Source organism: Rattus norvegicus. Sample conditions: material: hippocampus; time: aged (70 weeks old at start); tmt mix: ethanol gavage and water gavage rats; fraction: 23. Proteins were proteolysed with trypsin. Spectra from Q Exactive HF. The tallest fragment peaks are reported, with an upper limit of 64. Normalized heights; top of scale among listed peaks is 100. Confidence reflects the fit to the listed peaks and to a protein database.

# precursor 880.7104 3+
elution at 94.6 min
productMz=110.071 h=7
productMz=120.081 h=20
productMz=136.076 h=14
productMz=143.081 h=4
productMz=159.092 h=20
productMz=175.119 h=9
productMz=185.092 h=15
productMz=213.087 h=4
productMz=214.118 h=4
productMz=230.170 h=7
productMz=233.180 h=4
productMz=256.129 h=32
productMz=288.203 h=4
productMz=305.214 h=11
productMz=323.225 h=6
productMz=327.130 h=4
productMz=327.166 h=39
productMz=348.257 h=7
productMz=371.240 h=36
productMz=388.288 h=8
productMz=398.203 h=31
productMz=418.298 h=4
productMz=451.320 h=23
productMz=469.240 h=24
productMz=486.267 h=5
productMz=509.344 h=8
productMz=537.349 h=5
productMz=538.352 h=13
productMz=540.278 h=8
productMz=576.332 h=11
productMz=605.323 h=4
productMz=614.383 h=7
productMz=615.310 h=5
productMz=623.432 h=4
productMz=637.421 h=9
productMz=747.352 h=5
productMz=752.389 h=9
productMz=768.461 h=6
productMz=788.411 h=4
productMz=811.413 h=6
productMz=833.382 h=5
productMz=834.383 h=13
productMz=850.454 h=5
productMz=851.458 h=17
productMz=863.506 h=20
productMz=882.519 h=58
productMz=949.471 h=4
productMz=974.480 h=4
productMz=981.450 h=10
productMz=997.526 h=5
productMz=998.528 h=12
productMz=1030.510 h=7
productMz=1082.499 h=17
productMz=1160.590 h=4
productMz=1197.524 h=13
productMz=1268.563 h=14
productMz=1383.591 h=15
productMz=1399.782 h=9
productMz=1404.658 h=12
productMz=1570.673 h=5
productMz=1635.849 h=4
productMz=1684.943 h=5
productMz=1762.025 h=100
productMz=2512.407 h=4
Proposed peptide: [+42.0106]-AAAAAAAAGDSDSWDADTFSMEDPVR 0.90
Mods: acetylation on the N-terminus
Precursor mass error: +0.4 ppm
Matched intensity: 31%
Bond coverage: 11 of 25
Organism: Rattus norvegicus
Measured neutral mass: 2639.109 Da
Annotated peaks:
imm(F)	120.081
imm(W)	159.092
y1	175.119
b2	185.092
int AAA	214.118
b3	256.129
b4	327.166
y3	371.240
b5	398.203
b6	469.240
y4	486.267
b7	540.278
y5	615.310
y7	833.382